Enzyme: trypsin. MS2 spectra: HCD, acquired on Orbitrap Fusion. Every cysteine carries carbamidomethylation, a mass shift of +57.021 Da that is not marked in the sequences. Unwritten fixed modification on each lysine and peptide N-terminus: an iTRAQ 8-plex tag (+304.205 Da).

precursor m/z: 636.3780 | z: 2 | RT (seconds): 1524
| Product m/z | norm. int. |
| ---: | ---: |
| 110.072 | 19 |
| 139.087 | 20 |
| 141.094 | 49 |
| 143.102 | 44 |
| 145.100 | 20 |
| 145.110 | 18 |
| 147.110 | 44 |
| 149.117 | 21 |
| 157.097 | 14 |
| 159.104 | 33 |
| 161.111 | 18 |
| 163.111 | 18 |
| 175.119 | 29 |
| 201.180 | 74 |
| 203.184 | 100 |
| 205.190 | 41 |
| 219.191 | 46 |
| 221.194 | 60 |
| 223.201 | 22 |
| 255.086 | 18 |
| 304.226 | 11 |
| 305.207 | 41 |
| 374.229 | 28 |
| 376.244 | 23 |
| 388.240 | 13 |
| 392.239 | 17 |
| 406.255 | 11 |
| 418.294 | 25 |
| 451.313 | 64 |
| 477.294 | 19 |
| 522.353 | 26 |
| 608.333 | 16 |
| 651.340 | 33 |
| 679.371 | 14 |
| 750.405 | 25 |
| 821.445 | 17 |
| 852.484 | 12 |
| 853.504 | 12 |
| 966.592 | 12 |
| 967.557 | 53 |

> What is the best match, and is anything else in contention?
  TAMAAAK - very high, 98%

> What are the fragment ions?
305.21 -> whole tag | 406.26 -> b1 | 451.31 -> y1 | 477.29 -> b2 | 522.35 -> y2 | 608.33 -> b3 | 679.37 -> b4 | 750.41 -> b5 | 821.45 -> b6

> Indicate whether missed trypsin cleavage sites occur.
None present.